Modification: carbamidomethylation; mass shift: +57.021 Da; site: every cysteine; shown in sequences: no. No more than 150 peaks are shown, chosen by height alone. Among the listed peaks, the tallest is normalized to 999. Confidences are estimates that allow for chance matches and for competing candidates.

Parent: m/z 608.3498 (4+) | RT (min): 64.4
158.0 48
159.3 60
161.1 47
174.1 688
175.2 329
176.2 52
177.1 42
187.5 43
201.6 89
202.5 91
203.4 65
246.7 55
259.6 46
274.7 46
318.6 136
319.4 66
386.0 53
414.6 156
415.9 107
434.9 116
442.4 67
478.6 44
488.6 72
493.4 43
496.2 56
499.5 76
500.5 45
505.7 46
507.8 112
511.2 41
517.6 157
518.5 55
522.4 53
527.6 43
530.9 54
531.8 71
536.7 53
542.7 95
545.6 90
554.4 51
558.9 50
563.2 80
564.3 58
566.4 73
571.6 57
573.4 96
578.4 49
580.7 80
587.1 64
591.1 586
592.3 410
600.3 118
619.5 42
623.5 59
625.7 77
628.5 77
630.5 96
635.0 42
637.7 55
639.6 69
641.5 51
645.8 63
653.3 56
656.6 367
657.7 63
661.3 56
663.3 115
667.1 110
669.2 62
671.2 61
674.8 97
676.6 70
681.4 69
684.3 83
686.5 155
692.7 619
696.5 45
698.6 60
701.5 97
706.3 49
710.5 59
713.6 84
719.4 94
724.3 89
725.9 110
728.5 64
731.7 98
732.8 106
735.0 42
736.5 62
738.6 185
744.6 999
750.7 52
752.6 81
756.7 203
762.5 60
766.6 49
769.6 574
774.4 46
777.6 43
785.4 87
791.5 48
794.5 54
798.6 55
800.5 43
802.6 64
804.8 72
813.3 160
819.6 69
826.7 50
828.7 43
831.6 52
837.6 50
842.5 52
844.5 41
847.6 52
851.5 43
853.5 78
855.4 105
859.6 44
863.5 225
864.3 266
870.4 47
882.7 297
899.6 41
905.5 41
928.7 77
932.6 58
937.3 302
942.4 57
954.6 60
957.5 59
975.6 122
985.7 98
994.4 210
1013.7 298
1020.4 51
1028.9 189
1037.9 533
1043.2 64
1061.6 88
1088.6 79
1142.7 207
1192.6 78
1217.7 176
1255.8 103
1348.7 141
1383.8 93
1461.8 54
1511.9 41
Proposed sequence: SIGVSNFTIKQLEMILNKPGLK
Certainty: firm
Also possible: none found
Modifications: none | Molecular formula: C110H188N28O31S | Calculated mass: 2429.3716 Da | Error: -0.6 ppm | Share of listed intensity explained: 29% | Backbone bonds with an ion: 13 of 21 | Measured neutral mass: 2429.370 Da | Residues the ladder does not order: S1-V4, N17-K22
Fragment matches:
692.7 y12++
769.6 y7
1037.9 y18++
656.6 y6
937.3 y16++
1013.7 y9
882.7 y8
863.5 y15++
994.4 y17++
1142.7 y10
756.7 y13++
1028.9 y18-H2O++
813.3 y14++
663.3 y17+++
1255.8 y11
542.7 y14+++
1383.8 y12
752.6 y7-NH3
628.5 y11++
657.7 y6 isotope
831.6 b15++
1511.9 y13

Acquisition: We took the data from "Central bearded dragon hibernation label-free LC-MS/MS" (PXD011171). Origin (species): Pogona vitticeps. Digested with trypsin. The experiment used Orbitrap Fusion Lumos as its mass spectrometer. Fragment m/z values are accurate only to about 0.5.